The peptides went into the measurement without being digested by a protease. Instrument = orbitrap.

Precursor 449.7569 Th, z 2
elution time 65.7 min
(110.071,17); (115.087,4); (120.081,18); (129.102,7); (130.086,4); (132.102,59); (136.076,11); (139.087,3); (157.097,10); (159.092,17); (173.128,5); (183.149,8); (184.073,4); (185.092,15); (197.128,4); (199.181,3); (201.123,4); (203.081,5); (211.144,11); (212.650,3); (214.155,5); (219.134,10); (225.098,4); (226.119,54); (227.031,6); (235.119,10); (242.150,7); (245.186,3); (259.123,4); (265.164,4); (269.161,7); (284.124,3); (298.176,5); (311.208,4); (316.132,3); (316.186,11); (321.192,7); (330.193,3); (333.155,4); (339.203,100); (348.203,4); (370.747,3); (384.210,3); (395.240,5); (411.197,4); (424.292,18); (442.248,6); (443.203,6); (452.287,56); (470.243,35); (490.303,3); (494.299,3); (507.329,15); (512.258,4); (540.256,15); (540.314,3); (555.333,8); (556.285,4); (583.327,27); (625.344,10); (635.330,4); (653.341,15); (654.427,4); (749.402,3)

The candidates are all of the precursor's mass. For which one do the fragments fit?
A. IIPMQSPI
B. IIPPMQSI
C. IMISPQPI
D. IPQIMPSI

D fits best. Tally of matched b and y ions: 3 for A, 2 for B, 1 for C and 7 for D.

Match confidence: probable, 95%
Annotation: 132.102 is y1, 157.097 is int(PS-28), 183.149 is a2, 185.092 is int(PS), 201.123 is y2-18, 211.144 is b2, 214.155 is int(QI-28), 219.134 is y2, 226.119 is int(PQ), 242.150 is int(QI), 298.176 is y3-18, 311.208 is a3, 316.132 is int(MPS), 316.186 is y3, 321.192 is b3-18, 339.203 is b3, 424.292 is a4, 452.287 is b4, 470.243 is int(PQIM), 555.333 is a5, 583.327 is b5, 749.402 is b7-18